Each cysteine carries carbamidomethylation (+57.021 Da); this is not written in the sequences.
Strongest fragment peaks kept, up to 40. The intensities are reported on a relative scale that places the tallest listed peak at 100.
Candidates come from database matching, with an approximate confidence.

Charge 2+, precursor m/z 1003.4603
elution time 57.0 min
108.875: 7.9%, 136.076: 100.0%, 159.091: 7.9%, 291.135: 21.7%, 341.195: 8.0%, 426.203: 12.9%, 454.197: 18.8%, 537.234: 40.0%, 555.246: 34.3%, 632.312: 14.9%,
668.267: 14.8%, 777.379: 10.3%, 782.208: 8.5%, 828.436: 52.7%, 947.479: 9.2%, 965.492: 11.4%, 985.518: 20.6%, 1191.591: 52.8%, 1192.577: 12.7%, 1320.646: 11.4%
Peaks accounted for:
| m/z | ion |
|---|---|
| 632.31 | y5 |
| 828.44 | y7 |
| 965.49 | y8 |
| 1191.59 | y10 |
| 1320.65 | y11 |
| 291.14 | b2 |
| 454.20 | b3 |
| 555.25 | b4 |
| 537.23 | b4-H2O |
| 426.20 | a3 |
| 136.08 | imm. Y |
| 159.09 | imm. W |
Assignment: (+27.99)-VYYTMEPEHPVGNWQK
How sure: probable, 90%
Mods: formylation on the N-terminus; Elemental formula: C92H128N22O27S; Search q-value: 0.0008; Residues whose order the peaks leave open: V1-Y2, P7-E8, P10-V11, G12-K16

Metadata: The study covers Mus musculus and Rattus norvegicus. enzyme=trypsin.